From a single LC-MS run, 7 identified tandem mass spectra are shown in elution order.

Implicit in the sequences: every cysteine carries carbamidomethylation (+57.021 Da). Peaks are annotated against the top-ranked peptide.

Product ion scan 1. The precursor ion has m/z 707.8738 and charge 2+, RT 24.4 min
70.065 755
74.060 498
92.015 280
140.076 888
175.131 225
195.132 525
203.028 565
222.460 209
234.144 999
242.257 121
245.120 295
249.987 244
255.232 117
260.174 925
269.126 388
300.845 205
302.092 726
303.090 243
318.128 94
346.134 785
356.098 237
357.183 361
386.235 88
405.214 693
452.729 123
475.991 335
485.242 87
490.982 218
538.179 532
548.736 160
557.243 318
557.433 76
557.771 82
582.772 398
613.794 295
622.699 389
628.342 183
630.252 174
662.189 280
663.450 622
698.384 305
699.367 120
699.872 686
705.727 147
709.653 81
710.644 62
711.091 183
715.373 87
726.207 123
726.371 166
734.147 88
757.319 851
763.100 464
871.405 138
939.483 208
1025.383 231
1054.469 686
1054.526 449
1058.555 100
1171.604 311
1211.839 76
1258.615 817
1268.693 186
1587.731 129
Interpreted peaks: y(2)-NH3+ at 245.120, b(3)+ at 357.183, b(4)+ at 485.242, a(6)+ at 698.384, parent-NH3++ at 699.367, b(6)+ at 726.371, b(8)+ at 939.483, b(9)+ at 1054.526, y(9)+ at 1058.555, y(11)+ at 1258.615
Top hit: RAEQQLVNDVSR
ID confidence: 0.90
Could also be: none found
Mass error: +0.4 ppm

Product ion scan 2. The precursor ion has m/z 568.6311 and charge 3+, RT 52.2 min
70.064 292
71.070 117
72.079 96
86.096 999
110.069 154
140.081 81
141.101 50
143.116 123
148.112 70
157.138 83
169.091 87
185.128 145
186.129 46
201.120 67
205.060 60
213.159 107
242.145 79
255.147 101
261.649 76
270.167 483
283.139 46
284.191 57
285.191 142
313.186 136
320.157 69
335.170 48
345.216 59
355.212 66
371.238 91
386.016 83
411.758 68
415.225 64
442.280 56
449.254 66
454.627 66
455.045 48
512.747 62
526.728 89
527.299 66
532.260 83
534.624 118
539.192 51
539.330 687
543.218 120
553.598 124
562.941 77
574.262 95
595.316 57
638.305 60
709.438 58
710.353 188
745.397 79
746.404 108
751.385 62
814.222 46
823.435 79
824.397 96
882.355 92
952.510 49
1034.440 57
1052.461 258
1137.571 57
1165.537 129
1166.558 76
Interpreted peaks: P immonium at 70.064, V immonium at 72.079, L/I immonium at 86.096, H immonium at 110.069, y(2)-NH3+ at 255.147, y(5)++ at 270.167, b(3)-H2O+ at 283.139, y(3)+ at 371.238, y(8)++ at 411.758, y(4)+ at 442.280, b(10)++ at 526.728, y(5)+ at 539.330, b(11)-H2O++ at 574.262, y(7)+ at 709.438, b(8)+ at 882.355, b(10)-H2O+ at 1034.440, b(10)+ at 1052.461, b(11)+ at 1165.537
Top hit: SNVHAEDELGLPAVPR
ID confidence: 0.90
Could also be: none found
Mass error: +4.5 ppm; Source protein: Charged multivesicular body protein 5 (L484_012595, W9R7A4)

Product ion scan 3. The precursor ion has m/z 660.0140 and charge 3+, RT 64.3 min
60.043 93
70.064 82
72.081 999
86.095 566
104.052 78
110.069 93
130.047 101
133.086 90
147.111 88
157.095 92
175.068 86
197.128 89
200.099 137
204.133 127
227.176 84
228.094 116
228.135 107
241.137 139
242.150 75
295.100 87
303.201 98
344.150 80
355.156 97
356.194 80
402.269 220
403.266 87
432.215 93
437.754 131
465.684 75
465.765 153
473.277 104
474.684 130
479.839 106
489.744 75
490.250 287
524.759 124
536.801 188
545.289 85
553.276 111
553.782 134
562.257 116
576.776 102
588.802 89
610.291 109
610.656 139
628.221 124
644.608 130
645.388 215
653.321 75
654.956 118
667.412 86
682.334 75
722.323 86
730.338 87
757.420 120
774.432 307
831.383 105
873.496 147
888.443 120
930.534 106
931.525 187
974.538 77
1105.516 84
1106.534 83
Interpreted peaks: S immonium at 60.043, P immonium at 70.064, V immonium at 72.081, L/I immonium at 86.095, M immonium at 104.052, y(1)+ at 147.111, y(2)+ at 204.133, internal AGV at 228.135, y(3)+ at 303.201, y(4)+ at 402.269, y(10)++ at 465.765, y(7)+ at 645.388, y(8)+ at 774.432, y(9)+ at 873.496, y(10)+ at 930.534, b(11)+ at 1105.516
Top hit: MPVYTIASNAGVEGSVVVGK
ID confidence: 0.90
Could also be: none found
Mass error: -2.0 ppm; Source protein: Chaperonin CPN60-2 (L484_015157, W9SB24)

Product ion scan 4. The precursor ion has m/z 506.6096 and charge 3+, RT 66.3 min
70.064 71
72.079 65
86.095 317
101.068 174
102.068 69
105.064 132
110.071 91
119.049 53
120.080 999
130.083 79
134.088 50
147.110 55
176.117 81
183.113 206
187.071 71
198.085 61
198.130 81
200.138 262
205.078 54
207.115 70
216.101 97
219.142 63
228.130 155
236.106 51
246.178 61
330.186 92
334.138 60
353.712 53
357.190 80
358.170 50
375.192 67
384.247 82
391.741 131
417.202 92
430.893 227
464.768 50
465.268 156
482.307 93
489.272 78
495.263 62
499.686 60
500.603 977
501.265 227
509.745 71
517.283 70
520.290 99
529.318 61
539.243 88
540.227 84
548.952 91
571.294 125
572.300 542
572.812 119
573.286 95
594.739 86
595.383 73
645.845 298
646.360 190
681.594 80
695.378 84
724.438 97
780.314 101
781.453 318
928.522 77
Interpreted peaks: V immonium at 72.079, L/I immonium at 86.095, H immonium at 110.071, F immonium at 120.080, internal GE at 187.071, a(2)+ at 200.138, b(2)+ at 228.130, y(2)+ at 246.178, internal FGE at 334.138, y(6)-H2O++ at 353.712, b(3)-H2O+ at 357.190, b(3)-NH3+ at 358.170, y(8)++ at 464.768, y(4)+ at 482.307, parent-H2O+++ at 500.603, y(9)-NH3++ at 520.290, y(10)++ at 572.300, y(5)+ at 595.383, y(11)++ at 645.845, y(12)++ at 695.378, y(6)+ at 724.438, y(7)+ at 781.453, y(8)+ at 928.522
Top hit: QVFSQFGELVHVK
ID confidence: 0.99
Could also be: none found
Mass error: +2.1 ppm; Source protein: Polyadenylate-binding protein RBP45 (L484_017833, W9QQ20)

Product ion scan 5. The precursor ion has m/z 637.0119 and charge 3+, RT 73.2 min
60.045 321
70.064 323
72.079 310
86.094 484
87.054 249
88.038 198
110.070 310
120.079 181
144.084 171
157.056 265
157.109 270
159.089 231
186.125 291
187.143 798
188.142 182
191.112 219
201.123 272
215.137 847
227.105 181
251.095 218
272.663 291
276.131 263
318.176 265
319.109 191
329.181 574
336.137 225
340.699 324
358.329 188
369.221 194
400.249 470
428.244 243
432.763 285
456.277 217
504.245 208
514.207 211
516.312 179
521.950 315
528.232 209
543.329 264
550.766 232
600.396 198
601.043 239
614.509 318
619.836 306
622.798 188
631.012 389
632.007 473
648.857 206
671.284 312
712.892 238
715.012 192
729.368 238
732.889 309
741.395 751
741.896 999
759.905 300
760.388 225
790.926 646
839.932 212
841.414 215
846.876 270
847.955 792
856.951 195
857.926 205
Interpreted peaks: P immonium at 70.064, V immonium at 72.079, L/I immonium at 86.094, H immonium at 110.070, F immonium at 120.079, y(1)-H2O+ at 157.109, a(2)+ at 187.143, b(2)+ at 215.137, b(3)+ at 329.181, y(6)++ at 340.699, b(4)+ at 428.244, y(8)++ at 432.763, internal QEVF at 504.245, y(5)+ at 543.329, parent-H2O+++ at 631.012, y(12)++ at 648.857, y(13)++ at 712.892, y(14)-NH3++ at 732.889, y(14)++ at 741.395, y(14)++ M+1 at 741.896, y(15)++ at 790.926, y(16)++ at 847.955
Top hit: TLNVGQEVFGALHPTAVR
ID confidence: 0.90
Could also be: none found
Mass error: -4.1 ppm; Source protein: Reticulon-4-interacting protein 1 (L484_012169, W9RFJ4)

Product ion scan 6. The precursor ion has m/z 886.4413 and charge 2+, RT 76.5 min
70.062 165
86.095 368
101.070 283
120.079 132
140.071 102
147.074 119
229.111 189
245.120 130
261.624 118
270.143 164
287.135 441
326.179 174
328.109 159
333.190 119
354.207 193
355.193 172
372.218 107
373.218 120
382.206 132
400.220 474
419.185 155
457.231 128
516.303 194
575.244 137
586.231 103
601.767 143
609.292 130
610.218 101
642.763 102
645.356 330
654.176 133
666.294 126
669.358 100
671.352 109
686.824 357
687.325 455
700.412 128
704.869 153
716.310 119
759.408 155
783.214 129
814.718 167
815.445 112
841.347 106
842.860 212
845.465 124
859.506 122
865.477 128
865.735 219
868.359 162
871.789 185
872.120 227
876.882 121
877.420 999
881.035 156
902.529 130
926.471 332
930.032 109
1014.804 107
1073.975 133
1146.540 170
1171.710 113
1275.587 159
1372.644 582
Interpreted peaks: P immonium at 70.062, L/I immonium at 86.095, a(1)+ at 101.070, F immonium at 120.079, y(2)-NH3+ at 245.120, b(3)+ at 287.135, y(3)+ at 333.190, b(4)-H2O+ at 382.206, b(4)+ at 400.220, y(5)+ at 609.292, b(7)-NH3+ at 666.294, y(12)++ at 686.824, y(12)++ M+1 at 687.325, parent-H2O++ at 877.420, y(8)+ at 926.471, y(10)+ at 1146.540, y(11)+ at 1275.587, y(12)+ at 1372.644
Top hit: QTGLPEGYGFIEFASR
ID confidence: 0.90
Could also be: none found
Mass error: +5.8 ppm; Source protein: Polyadenylate-binding protein RBP45 (L484_017833, W9QQ20)

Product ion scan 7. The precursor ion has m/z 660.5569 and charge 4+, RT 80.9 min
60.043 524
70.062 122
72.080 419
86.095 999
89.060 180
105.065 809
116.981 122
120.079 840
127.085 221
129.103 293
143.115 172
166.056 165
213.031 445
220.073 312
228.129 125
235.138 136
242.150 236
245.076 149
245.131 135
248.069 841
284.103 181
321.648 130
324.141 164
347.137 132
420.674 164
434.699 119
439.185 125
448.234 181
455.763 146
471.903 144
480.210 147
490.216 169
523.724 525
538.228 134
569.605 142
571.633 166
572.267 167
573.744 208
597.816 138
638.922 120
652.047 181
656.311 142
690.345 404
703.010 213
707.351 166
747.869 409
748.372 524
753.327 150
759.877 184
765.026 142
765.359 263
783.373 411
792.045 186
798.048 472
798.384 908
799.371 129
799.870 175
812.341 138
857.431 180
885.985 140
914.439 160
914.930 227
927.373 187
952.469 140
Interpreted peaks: a(1)+ at 60.043, V immonium at 72.080, L/I immonium at 86.095, F immonium at 120.079, a(2)+ at 220.073, internal DE at 245.076, b(2)+ at 248.069, b(3)+ at 347.137, y(3)+ at 448.234, parent-NH3++++ at 656.311, y(11)++ at 690.345, y(18)+++ at 703.010, y(12)++ at 747.869, y(12)++ M+1 at 748.372, y(19)+++ at 765.026, y(19)+++ M+1 at 765.359, y(13)++ at 783.373, y(20)+++ at 798.048, y(20)+++ M+1 at 798.384, b(7)+ at 812.341, y(15)++ at 914.439, b(8)+ at 927.373, y(7)+ at 952.469
Top hit: SCVWHAADFADGELKDELFCIR
ID confidence: 0.90
Could also be: none found
Mass error: +1.5 ppm; Source protein: Ran-binding protein 1-b-like protein (L484_007590, W9RUR3)

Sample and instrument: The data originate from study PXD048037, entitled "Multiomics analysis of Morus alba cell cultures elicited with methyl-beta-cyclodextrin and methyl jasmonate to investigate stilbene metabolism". This one is from Morus alba. Morus alba cell suspension cultures were elicited with methyl-beta-cyclodextrin plus methyl jasmonate to study stilbene biosynthesis. Elicited and control cultures were sampled over a time course, and label-free proteomics was run at 24, 48 and 72 hours alongside RNA-seq used to reannotate the genome. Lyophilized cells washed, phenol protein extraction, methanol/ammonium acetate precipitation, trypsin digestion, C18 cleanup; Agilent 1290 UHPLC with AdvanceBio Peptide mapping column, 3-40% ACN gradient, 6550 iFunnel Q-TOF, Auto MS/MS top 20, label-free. Digested with trypsin. How were the spectra acquired? On 6550 iFunnel Q-TOF LC/MS, using CID.